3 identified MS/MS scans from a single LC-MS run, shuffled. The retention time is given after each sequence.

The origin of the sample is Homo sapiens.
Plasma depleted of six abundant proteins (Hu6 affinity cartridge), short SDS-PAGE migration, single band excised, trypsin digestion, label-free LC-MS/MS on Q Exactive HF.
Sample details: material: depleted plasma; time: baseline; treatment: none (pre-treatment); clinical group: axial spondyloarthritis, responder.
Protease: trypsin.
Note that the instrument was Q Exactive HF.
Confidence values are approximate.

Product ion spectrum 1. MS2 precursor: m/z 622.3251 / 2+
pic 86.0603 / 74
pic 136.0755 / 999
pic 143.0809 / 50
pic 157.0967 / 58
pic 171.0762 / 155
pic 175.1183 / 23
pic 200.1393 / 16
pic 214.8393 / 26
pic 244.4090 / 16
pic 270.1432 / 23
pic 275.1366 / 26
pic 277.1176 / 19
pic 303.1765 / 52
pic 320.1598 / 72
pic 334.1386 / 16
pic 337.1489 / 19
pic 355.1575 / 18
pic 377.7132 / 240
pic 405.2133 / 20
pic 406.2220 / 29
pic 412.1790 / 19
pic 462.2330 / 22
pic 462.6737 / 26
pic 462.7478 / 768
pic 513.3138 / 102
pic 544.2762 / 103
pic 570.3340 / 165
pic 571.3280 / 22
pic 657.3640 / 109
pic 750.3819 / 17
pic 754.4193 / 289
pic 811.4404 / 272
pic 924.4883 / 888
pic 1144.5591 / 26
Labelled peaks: 175.1183 y1 +R | 303.1765 y3 +GA | 513.3138 y5 +PL | 570.3340 y6 +G | 657.3640 y7 +S | 754.4193 y8 +P | 377.7132 y8^2+ | 811.4404 y9 +G | 406.2220 y9^2+ | 924.4883 y10 +P[Oxidation] | 462.7478 y10^2+ | 544.2762 y11^2+ +Y | 157.0967 b2 +VG | 320.1598 b3 +Y | 143.0809 int P[Oxidation]G-CO | 171.0762 int P[Oxidation]G | 277.1176 int YP[Oxidation] | 334.1386 int GYP[Oxidation] | 355.1575 int P[Oxidation]GPS | 412.1790 int P[Oxidation]GPSG | 136.0755 imm Y
Leading candidate: VGYP[Oxidation]GPSGPLGAR (confidence 90%)
Retention time: 38.7 min

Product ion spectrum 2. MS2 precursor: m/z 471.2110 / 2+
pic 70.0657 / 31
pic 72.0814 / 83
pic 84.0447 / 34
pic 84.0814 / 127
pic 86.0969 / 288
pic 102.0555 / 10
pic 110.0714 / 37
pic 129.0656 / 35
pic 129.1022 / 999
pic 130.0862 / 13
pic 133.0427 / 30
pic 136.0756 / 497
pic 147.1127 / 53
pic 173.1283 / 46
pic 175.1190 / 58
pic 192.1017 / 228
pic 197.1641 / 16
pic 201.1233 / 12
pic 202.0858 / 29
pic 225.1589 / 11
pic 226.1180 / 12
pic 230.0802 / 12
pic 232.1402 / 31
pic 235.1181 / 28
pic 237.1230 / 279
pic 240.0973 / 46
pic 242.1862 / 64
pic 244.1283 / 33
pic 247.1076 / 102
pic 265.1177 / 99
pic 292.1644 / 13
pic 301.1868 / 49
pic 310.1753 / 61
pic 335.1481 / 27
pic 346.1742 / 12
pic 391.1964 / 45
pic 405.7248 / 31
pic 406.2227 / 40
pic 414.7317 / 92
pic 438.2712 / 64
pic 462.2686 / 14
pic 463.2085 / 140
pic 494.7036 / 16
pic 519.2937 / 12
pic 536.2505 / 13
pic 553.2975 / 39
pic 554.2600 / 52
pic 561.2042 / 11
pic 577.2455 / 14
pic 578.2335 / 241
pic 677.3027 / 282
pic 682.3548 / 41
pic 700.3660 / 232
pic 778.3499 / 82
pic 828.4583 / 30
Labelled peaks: 175.1190 y1 +R | 335.1481 y2 +C[Carbamidomethyl] | 463.2085 y3 +Q | 578.2335 y4 +N[Deamidated] | 677.3027 y5 +V | 778.3499 y6 +T | 265.1177 b2 +YT | 561.2042 y4-NH3 | 247.1076 b2-H2O | 346.1742 b3-H2O | 237.1230 a2 | 72.0814 imm V | 84.0447 imm Q-NH3 | 133.0427 imm C(cam) | 136.0756 imm Y
Leading candidate: YTVN[Deamidated]QC[Carbamidomethyl]R (confidence 95%)
Retention time: 15.7 min

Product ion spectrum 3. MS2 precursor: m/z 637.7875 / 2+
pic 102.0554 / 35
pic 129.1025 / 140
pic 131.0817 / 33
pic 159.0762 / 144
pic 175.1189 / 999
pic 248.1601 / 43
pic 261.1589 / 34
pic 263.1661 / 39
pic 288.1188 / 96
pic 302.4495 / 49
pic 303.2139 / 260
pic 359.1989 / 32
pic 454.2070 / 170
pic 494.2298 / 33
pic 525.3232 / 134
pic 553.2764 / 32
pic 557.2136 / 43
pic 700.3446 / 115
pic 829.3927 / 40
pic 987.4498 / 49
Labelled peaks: 175.1189 y1 +R | 303.2139 y2 +K | 454.2070 y3 +C[Trioxidation] | 553.2764 y4 +V | 700.3446 y5 +F | 829.3927 y6 +E | 987.4498 y8 +SA | 494.2298 y8^2+ | 159.0762 b2 +TG | 288.1188 b3 +E | 131.0817 a2 | 102.0554 imm E
Leading candidate: TGESAEFVC[Trioxidation]KR (confidence 90%)
Retention time: 22.0 min